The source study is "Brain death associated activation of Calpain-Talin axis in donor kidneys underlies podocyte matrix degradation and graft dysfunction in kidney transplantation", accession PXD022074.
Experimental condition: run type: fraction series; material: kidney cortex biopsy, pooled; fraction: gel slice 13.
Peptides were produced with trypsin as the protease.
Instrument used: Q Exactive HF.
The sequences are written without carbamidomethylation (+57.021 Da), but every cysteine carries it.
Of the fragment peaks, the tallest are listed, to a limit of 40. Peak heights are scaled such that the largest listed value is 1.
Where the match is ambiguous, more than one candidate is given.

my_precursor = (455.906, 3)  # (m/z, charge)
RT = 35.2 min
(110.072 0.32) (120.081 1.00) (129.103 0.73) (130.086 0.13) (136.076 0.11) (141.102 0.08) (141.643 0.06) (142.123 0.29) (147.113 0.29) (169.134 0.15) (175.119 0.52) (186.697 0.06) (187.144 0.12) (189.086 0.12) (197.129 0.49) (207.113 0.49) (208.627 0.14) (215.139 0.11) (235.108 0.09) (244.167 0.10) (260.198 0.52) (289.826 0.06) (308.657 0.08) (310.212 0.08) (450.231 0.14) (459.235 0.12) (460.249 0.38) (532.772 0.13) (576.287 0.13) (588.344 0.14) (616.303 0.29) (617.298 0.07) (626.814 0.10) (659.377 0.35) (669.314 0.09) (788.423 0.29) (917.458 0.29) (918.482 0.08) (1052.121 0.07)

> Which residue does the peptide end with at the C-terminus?
The residue is arginine (R).

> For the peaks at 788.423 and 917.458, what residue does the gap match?
They sit 129.035 apart, and that matches glutamate (E) (residue mass 129.043).

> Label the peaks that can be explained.
175.119: y1, 460.249: y4, 588.344: y5, 659.377: y6, 788.423: y7, 917.458: y8, 459.235: y8++, 532.772: y9++, 576.287: y10++, 626.814: y11++, 215.139: b2, 197.129: b2-H2O, 187.144: a2, 450.231: precursor-NH3+++, 189.086: int(TS), 207.113: int(SF-CO), 235.108: int(SF), 120.081: imm. F

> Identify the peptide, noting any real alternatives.
ITSFEEAKGLDR
Confidence: 0.99
Also possible: nothing close

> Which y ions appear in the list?
y1, y4, y5, y6, y7, y8, y9, y10 and y11.